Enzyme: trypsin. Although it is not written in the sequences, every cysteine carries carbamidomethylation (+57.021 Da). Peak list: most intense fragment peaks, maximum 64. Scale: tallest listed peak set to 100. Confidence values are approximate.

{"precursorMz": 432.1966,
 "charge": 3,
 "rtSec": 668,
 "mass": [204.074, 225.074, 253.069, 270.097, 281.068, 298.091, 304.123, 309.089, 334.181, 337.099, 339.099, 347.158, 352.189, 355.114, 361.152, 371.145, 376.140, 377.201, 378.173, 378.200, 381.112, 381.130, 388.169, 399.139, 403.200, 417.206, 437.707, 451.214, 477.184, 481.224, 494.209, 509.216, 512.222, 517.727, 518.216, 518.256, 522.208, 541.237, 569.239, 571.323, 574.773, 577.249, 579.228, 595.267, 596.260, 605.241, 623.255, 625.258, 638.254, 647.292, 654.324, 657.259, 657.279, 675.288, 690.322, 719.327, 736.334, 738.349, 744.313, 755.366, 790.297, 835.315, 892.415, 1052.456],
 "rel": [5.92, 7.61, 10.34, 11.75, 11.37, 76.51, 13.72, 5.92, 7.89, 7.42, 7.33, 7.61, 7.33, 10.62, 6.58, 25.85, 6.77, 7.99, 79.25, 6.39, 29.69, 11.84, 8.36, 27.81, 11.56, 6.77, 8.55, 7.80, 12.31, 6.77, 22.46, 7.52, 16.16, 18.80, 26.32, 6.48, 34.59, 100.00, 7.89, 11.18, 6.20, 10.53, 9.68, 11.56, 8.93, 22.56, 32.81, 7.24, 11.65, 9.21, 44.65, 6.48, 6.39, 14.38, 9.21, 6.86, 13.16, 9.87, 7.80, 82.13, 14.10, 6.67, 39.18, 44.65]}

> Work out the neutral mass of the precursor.
Computed: 1293.568 Da. Method: (m/z − 1.00728) × 3.

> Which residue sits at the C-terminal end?
Residue: lysine (K).

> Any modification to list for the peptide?
Negative.

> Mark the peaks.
{"y3+": 378.173, "y4+": 541.237, "y5+": 654.324, "y6+": 755.366, "y7+": 892.415, "y8+": 1052.456, "y3-NH3+": 361.152, "y6-NH3+": 738.349, "y7-H2O++": 437.707, "y8-H2O++": 517.727, "y8-NH3++": 518.216, "y9-NH3++": 574.773, "b4-H2O+": 522.208, "b5-H2O+": 623.255, "b6-H2O+": 736.334, "internal-CH-CO": 270.097, "internal-CH": 298.091, "internal-TLY": 378.200, "internal-CHT-H2O": 381.130, "internal-CHT": 399.139, "internal-ICHT": 512.222}

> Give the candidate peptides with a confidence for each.
  EICHTLYCAK (0.99)

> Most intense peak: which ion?
The annotation at m/z 541.237 is y4+, which stands for the last 4 residues (YCAK), charge 1+.

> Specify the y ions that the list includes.
y3, y4, y5, y6, y7 and y8.

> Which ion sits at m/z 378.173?
m/z 378.173 is identified as y3+, representing the last 3 residues (CAK), charge 1+.